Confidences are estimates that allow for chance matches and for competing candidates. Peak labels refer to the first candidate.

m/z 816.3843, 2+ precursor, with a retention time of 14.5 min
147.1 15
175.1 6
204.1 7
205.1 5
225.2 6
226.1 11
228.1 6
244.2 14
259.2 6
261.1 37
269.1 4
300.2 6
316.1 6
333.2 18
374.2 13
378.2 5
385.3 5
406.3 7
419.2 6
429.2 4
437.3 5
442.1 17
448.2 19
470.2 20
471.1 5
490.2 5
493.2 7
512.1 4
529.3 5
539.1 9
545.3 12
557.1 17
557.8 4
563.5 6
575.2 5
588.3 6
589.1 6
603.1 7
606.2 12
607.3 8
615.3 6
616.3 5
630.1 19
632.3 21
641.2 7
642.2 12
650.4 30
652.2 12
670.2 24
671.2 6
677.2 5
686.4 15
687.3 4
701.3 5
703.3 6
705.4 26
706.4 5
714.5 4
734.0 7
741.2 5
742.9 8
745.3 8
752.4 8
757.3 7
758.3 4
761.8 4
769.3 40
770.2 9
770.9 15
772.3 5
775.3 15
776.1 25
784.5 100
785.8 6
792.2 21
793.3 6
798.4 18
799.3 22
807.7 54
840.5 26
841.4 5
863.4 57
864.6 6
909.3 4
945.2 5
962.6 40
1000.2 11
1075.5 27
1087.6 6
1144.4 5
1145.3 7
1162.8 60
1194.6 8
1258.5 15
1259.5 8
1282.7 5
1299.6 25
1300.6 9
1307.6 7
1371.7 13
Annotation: 147.1 y1 +K | 261.1 y2 +N | 374.2 y3 +L | 545.3 y5 +GN | 632.3 y6 +S | 792.2 y7 +C[Carbamidomethyl] | 863.4 y8 +A | 962.6 y9 +V | 1075.5 y10 +L | 1162.8 y11 +S | 1299.6 y12 +H | 650.4 y12 2+ | 714.5 y13 2+ +Q | 742.9 y14 2+ +G | 333.2 b3 +M[Oxidation]GQ | 470.2 b4 +H | 557.1 b5 +S | 670.2 b6 +L | 769.3 b7 +V | 840.5 b8 +A | 1000.2 b9 +C[Carbamidomethyl] | 1087.6 b10 +S | 1144.4 b11 +G | 1258.5 b12 +N | 1371.7 b13 +L | 686.4 b13 2+ | 244.2 y2-NH3 | 615.3 y6-NH3 | 775.3 y7-NH3 | 316.1 b3-NH3 | 539.1 b5-H2O | 652.2 b6-H2O | 752.4 b7-NH3 | 442.1 a4 | 642.2 a6 | 807.7 p-H2O 2+ | 471.1 b4 13C | 671.2 b6 13C | 770.2 b7 13C | 793.3 y7 13C | 841.4 b8 13C | 1259.5 b12 13C | 1300.6 y12 13C
Assignment: M[Oxidation]GQHSLVAC[Carbamidomethyl]SGNLNK
Confidence: confident
Lower-ranked matches: none
Modifications: oxidation on M1 and carbamidomethylation on C9; Elemental formula: C65H110N22O23S2; Calculated mass: 1630.7556 Da; Organism: Homo sapiens; Measured neutral mass: 1630.754 Da; Order not shown by the fragments: none

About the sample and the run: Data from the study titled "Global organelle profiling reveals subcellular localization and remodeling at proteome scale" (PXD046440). Species listed for the study: Homo sapiens and Human coronavirus OC43. The study maps the subcellular location of human proteins by immuno-capture of organelles and subcellular structures from HEK293 cells carrying CRISPR-introduced endogenous tags, followed by mass spectrometry. It also profiles how protein localization changes after infection with coronavirus OC43. A centrifugation-based nuclear/organelle/cytosol fractionation complements the immunoprecipitations. Conditions of this sample: strain: HEK293; material: cells. The sample was digested using trypsin. Mass spectrometer Orbitrap Fusion Lumos, fragmentation HCD. Expect fragment mass errors of up to 0.5 m/z.